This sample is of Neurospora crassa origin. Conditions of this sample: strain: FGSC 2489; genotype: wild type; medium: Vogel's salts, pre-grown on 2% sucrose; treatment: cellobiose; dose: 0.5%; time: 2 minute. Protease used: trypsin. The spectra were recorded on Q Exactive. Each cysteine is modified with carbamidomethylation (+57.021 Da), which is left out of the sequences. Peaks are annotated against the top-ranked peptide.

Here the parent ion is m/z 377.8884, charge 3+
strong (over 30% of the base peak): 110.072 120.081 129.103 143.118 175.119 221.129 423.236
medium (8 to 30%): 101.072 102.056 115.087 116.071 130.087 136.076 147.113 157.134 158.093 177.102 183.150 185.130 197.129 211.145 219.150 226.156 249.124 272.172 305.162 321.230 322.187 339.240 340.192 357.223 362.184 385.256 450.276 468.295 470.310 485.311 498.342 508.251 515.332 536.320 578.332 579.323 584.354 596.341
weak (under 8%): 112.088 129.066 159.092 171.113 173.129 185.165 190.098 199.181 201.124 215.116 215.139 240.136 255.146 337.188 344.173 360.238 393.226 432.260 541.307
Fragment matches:
y1	175.119
y2	322.187
y3	423.236
y4	536.320
b2	226.156
b3	339.240
b5	596.341
y1-NH3	158.093
y2-NH3	305.162
b3-H2O	321.230
b4-H2O	450.276
b5-H2O	578.332
int. PL-CO	183.150
int. IT-H2O	197.129
int. PL	211.145
int. IT	215.139
int. TF-CO	221.129
int. TF	249.124
immonium Q	101.072
immonium E	102.056
immonium R-NH3	112.088
immonium F	120.081
Leading candidate: KPLEQITFR
Certainty: confident, 99%
Modifications: none
Precursor error: -1.3 ppm
Explained intensity: 54%
Backbone bonds with an ion: 6 of 8
Protein: DNA-directed RNA polymerase subunit (NCU08553, Q7SBJ7)
Stretches of unproven order: K1-P2, E4-Q5